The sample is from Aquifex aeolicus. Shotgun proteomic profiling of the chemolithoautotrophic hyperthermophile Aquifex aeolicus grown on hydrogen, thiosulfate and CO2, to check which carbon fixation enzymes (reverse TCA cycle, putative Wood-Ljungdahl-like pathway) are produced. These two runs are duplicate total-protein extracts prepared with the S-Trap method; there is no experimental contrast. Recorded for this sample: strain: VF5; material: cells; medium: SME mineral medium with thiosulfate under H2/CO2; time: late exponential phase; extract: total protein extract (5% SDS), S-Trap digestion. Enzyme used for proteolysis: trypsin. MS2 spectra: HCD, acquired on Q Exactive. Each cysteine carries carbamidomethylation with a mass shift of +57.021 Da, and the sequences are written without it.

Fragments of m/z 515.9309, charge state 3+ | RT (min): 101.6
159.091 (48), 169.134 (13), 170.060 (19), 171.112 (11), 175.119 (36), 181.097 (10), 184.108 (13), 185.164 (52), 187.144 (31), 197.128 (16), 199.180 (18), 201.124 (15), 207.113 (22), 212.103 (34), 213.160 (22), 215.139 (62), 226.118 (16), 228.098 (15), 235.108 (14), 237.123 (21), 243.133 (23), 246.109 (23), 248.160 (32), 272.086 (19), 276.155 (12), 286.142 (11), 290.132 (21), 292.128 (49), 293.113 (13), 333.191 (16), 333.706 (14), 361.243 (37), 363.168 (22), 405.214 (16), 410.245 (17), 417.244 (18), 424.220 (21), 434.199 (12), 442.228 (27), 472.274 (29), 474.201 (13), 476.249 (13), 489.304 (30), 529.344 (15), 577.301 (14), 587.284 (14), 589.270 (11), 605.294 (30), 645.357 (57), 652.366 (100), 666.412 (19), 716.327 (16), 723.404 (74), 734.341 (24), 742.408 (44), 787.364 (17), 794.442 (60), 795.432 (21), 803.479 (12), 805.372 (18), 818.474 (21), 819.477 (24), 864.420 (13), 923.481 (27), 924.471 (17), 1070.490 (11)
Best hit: SGTLTYEAAYQLTK
Match confidence: 0.99
Calculated monoisotopic mass: 1544.7722 Da
Error: -0.9 ppm
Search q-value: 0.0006
From protein: Succinate--CoA ligase [ADP-forming] subunit alpha (sucD, O67547)
Order taken from the database: S1-T3, L4-Y6, T13-K14
Peak assignments: 228.098 b_3-H2O+; 246.109 b_3+; 248.160 y_2+; 361.243 y_3+; 363.168 int(AYQ); 405.214 int(YQL); 442.228 b_5-H2O+; 472.274 y_4-NH3+; 476.249 int(AYQL); 489.304 y_4+; 605.294 b_6-H2O+; 652.366 y_5+; 723.404 y_6+; 734.341 b_7-H2O+; 794.442 y_7+; 805.372 b_8-H2O+; 923.481 y_8+